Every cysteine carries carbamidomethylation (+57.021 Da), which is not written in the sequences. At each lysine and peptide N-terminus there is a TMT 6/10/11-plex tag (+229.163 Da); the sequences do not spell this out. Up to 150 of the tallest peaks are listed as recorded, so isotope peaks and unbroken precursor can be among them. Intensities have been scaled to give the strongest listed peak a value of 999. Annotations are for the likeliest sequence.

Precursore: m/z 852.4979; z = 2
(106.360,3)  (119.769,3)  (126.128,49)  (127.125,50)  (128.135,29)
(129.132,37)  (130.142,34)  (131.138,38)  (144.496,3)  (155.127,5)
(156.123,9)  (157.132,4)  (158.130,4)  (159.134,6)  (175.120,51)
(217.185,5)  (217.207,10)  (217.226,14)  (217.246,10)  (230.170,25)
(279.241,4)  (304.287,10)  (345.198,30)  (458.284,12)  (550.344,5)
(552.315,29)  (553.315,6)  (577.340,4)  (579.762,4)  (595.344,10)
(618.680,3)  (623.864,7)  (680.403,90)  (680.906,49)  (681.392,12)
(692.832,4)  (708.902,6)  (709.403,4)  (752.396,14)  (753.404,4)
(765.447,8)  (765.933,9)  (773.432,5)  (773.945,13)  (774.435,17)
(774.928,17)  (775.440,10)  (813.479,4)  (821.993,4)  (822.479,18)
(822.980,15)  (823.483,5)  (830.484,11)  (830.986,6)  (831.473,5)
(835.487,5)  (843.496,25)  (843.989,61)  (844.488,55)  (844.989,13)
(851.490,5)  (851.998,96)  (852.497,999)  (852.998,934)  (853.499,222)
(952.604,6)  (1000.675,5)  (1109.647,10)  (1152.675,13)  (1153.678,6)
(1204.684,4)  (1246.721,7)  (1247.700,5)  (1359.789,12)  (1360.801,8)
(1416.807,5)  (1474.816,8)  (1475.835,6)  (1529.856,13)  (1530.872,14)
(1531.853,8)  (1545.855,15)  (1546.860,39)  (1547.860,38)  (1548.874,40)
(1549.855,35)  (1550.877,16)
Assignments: 852.497 = precursor++ | 852.998 = precursor++ isotope | 853.499 = precursor++ 2nd isotope | 680.403 = y(9)++ | 843.989 = precursor-NH3++ | 844.488 = precursor-NH3++ isotope | 175.120 = y(1) | 127.125 = tag reporter | 680.906 = y(9)++ isotope | 126.128 = tag reporter | 131.138 = tag reporter | 129.132 = tag reporter | 130.142 = tag reporter | 345.198 = b(1) | 552.315 = y(4) | 128.135 = tag reporter | 843.496 = precursor-H2O++ | 230.170 = tag ion | 752.396 = y(6) | 1530.872 = b(9) isotope | 1152.675 = b(6) | 1529.856 = b(9) | 844.989 = precursor-NH3++ 2nd isotope | 1359.789 = y(9) | 458.284 = b(2) | 1109.647 = y(7) | 595.344 = b(3) | 765.447 = b(9)++ | 1360.801 = y(9) isotope | 623.864 = y(8)++ | 1246.721 = y(8) | 708.902 = b(8)++ | 1153.678 = b(6) isotope | 553.315 = y(4) isotope | 952.604 = b(4) | 1416.807 = b(8) | 577.340 = b(3)-H2O | 709.403 = b(8)++ isotope | 753.404 = y(6) isotope
Likeliest peptide: DLHKAETYLR 99%
Mods: only the fixed ones
Mass error: +2.4 ppm
Bonds covered: 7 of 9
From protein: Somatotropin (Gh1, P01244)
Organism: Rattus norvegicus
Neutral mass: 1702.981 Da
Order not fixed by the main ion series: A5-E6, T7-Y8

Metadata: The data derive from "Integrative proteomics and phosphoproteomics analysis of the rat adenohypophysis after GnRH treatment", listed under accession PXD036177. The sample under study is from Rattus norvegicus. Sample details: material: adenohypophysis; multiplexed conditions: negative control and GnRH (gonadorelin) treated. Enzymatic digestion was performed using trypsin. Mass spectrometer Q Exactive HF, fragmentation HCD.